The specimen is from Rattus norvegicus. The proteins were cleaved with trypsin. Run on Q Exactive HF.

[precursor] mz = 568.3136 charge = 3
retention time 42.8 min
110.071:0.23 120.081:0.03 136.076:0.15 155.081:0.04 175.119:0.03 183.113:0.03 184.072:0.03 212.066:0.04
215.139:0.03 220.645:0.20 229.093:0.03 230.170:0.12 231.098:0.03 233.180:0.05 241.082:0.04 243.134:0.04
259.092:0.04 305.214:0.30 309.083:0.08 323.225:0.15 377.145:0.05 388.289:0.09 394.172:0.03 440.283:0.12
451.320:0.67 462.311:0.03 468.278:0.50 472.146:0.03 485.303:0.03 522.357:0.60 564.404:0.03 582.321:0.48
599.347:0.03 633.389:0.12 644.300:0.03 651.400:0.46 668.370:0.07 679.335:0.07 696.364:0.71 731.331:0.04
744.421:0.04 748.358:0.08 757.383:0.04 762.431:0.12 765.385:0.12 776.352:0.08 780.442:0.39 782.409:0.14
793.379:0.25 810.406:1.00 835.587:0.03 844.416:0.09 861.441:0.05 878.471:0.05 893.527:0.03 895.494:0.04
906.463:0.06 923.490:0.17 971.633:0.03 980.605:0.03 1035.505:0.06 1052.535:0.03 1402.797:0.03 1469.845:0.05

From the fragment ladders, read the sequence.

A neutral mass of 1701.919 Da follows from the precursor at m/z 568.3136 with charge 3+.

From the C-terminus, the y series, with water plus one proton (19.018) as its origin:
y1 451.320: +432.302 = K(+304.21)
y2 522.357: +71.037 = A
y3 651.400: +129.043 = E
y4 780.442: +129.042 = E
y5 893.527: +113.085 = L/I
From the last y ion to the whole peptide (MH+): 809.40 = a gap, left open

The b ladder begins at 1.007 (a proton) and is read from the N-terminus:
b1 468.278: +467.271 = Y with the terminal +304.21
b2 582.321: +114.043 = N
b3 696.364: +114.043 = N
b4 810.406: +114.042 = N
b5 923.490: +113.084 = L/I
b6 1052.535: +129.045 = E
Step from the last b ion to MH+ less water: 632.38 = a gap, left open

Spectrum assigned to (tmtpro)-YNNNLEEAK(tmtpro) (calc. 1701.918 Da). The steps do not tell L from I, so the letters chosen there are not shown by the ladders.

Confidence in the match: 0.99
Ions assigned: 810.406 is b4+, 696.364 is b3+, 451.320 is y1+, 522.357 is y2+, 468.278 is b1+, 582.321 is b2+, 651.400 is y3+, 780.442 is y4+, 305.214 is cleaved tag, 793.379 is b4-NH3+, 923.490 is b5+, 136.076 is Imm-Y, 782.409 is a4+, 762.431 is y4-H2O+, 440.283 is a1+, 633.389 is y3-H2O+, 679.335 is b3-NH3+, 668.370 is a3+, 906.463 is b5-NH3+, 1035.505 is b6-NH3+, 241.082 is EE-H2O internal, 243.134 is LE internal, 895.494 is a5+, 259.092 is EE internal, 231.098 is EE-CO internal, 229.093 is NN internal, 893.527 is y5+, 1052.535 is b6+, 215.139 is LE-CO internal